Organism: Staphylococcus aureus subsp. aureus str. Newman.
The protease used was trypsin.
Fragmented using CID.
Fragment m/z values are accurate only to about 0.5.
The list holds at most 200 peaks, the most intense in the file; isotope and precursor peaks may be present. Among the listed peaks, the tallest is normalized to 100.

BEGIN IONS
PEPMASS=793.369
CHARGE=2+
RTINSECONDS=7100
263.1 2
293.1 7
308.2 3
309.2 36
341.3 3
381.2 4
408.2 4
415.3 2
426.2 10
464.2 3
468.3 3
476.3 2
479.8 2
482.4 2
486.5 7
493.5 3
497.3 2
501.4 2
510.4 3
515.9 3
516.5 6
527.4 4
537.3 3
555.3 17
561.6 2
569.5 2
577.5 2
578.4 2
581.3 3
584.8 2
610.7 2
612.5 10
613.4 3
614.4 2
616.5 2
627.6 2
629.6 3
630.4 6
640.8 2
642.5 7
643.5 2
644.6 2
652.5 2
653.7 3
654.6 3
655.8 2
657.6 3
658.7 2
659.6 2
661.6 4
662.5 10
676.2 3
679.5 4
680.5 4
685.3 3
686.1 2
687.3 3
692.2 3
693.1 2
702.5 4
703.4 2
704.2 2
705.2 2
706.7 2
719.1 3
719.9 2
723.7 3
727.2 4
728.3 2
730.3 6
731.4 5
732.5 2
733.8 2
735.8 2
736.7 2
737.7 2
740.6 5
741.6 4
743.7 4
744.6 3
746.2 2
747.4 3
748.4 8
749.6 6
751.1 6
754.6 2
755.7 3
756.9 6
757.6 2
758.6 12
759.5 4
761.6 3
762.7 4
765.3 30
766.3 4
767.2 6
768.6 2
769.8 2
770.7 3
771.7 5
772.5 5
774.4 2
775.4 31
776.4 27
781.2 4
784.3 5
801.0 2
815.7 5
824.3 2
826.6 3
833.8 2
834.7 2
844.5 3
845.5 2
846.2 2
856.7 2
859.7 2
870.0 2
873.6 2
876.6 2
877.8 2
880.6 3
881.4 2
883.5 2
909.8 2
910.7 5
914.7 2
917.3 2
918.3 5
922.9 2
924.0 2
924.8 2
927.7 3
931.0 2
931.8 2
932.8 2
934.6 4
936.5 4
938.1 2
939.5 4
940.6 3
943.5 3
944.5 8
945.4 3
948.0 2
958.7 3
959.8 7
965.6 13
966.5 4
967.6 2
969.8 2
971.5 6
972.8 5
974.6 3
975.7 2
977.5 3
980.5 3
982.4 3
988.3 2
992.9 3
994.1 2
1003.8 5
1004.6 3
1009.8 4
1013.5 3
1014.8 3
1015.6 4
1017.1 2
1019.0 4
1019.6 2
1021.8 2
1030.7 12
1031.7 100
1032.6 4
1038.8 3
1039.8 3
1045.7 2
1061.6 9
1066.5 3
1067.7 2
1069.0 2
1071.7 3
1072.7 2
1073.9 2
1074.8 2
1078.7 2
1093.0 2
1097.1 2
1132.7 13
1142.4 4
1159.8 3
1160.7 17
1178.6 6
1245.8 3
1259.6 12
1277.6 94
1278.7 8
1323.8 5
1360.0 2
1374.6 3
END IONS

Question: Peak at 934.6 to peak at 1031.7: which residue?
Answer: They sit 97.1 apart, and that matches proline (P) (residue mass 97.1).

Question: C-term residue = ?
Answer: Lysine, symbol K.

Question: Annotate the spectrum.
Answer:
* 309.2 = y3
* 642.5 = y6
* 934.6 = y8
* 1031.7 = y9
* 1160.7 = y10
* 1323.8 = y11
* 662.5 = y11++
* 263.1 = b2
* 426.2 = b3
* 555.3 = b4
* 944.5 = b7
* 1277.6 = b10
* 1374.6 = b11
* 1259.6 = b10-H2O
* 643.5 = y6 M+1
* 945.4 = b7 M+1
* 1032.6 = y9 M+1
* 1278.7 = b10 M+1

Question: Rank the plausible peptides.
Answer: DFYEPYESFVPGK[Label:13C(6)15N(2)]
P(correct): 99%
Could also be: n/a